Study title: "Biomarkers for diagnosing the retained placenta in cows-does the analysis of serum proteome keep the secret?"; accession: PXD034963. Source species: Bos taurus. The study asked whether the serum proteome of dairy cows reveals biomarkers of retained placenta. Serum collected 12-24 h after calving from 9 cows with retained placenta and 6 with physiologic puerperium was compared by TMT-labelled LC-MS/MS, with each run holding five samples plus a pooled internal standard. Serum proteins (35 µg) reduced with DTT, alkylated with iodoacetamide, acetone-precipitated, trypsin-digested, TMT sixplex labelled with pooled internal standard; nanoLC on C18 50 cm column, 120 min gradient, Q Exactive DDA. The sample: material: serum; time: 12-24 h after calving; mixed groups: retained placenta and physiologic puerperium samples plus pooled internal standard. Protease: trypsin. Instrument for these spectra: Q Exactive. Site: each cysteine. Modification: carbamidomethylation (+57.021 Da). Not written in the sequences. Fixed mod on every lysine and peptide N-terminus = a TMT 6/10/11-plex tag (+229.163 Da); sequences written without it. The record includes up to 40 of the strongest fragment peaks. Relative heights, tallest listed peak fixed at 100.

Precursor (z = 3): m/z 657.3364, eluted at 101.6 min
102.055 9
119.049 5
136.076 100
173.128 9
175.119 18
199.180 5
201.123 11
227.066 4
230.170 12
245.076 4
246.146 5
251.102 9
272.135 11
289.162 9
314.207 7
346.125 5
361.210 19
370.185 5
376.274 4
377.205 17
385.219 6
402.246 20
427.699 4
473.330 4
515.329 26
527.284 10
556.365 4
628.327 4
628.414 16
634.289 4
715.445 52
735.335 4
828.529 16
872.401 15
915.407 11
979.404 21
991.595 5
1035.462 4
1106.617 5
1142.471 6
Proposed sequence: M[Oxidation]PCTEDYLSLILNR 98%
Modified residues: oxidation on M1
Chemical formula: C82[13C]4H141N20[15N]O27S2
Error: +1.1 ppm
Intensity explained: 81%
Cleavages seen: 12 of 13
Matched peaks: [(175.119, "y1"), (289.162, "y2"), (402.246, "y3"), (515.329, "y4"), (628.414, "y5"), (715.445, "y6"), (828.529, "y7"), (991.595, "y8"), (1106.617, "y9"), (377.205, "b1"), (634.289, "b3"), (735.335, "b4"), (979.404, "b6"), (1142.471, "b7"), (272.135, "y2-NH3"), (385.219, "y3-NH3"), (915.407, "b6-CH4SO"), (173.128, "internal LS-CO"), (201.123, "internal LS"), (227.066, "internal ED-H2O"), (245.076, "internal ED"), (314.207, "internal LSL"), (346.125, "internal TED"), (102.055, "Imm-E"), (136.076, "Imm-Y"), (230.170, "intact tag")]